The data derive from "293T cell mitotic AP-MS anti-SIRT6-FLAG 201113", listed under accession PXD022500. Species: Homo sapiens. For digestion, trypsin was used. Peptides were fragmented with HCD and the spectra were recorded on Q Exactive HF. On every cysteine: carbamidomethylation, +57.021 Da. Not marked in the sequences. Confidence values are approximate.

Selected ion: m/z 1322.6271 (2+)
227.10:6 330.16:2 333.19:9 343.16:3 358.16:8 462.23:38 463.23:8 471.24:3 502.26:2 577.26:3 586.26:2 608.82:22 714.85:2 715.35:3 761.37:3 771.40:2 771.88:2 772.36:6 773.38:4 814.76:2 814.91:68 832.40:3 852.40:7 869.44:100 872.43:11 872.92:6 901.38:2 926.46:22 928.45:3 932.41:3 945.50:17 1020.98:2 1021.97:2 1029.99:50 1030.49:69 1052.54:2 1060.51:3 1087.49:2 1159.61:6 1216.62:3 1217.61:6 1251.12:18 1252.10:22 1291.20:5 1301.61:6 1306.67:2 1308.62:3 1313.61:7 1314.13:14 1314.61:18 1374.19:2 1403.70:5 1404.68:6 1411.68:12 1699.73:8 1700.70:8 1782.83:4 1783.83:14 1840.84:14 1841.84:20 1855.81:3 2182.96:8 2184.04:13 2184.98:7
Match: (fo)-DTILDWEDSLPDRDLALADEASR
Reliability: likely, 80%
Measured neutral mass: 2643.240 Da
Fragment ions: y3 +ASR at 333.19, y4 +E at 462.23, y5 +D at 577.26, y7 +LA at 761.37, y8 +A at 832.40, y9 +L at 945.50, y10 +D at 1060.51, y11 +R at 1216.62, y11 2+ at 608.82, y13 2+ +PD at 714.85, y14 2+ +L at 771.40, y15 2+ +S at 814.91, y16 2+ +D at 872.43, y18 2+ +WE at 1029.99, y19 2+ +D at 1087.49, y22 2+ +TIL at 1251.12, b3 +(fo)-DTI at 358.16, b4 +L at 471.24, b5 +D at 586.26, b6 +W at 772.36, b7 +E at 901.38, b11 at 1313.61, b14 +DRD at 1699.73, b19 at 2182.96, y12-NH3 at 1314.61, y13-NH3 at 1411.68, y17-NH3 2+ at 928.45, y18-H2O 2+ at 1020.98, a3 at 330.16, p-NH3 2+ at 1314.13, y13 2+ 13C at 715.35, y18 2+ 13C at 1030.49